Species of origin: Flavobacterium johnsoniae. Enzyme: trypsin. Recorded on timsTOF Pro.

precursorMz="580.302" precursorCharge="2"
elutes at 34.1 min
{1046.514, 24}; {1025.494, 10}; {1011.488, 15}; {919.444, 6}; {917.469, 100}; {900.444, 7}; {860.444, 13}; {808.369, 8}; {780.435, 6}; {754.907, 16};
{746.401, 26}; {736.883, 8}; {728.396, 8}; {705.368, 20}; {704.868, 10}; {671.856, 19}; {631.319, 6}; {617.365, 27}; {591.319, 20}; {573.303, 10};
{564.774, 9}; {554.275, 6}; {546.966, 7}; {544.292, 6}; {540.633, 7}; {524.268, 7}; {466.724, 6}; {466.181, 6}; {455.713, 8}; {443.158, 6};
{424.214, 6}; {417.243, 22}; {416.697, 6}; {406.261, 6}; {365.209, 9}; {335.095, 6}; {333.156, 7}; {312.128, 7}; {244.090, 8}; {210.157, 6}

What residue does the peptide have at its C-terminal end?
The residue is arginine (R).

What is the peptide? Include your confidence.
1) IEGNESLLER (99%)

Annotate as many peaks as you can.
  244.090 internal NE
  417.243 y3
  617.365 y5
  728.396 y6-H2O
  746.401 y6
  860.444 y7
  900.444 y8-NH3
  917.469 y8
  1046.514 y9

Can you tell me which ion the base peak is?
The ion y8 gives the peak at m/z 917.469; it corresponds to the last 8 residues (GNESLLER), charge 1+.

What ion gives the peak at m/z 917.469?
m/z 917.469 is y8: the last 8 residues (GNESLLER), charge 1+.

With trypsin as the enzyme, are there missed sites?
No, none.

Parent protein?
Uncharacterized protein (Fjoh_4154, A5FCA6), residues 10 to 19.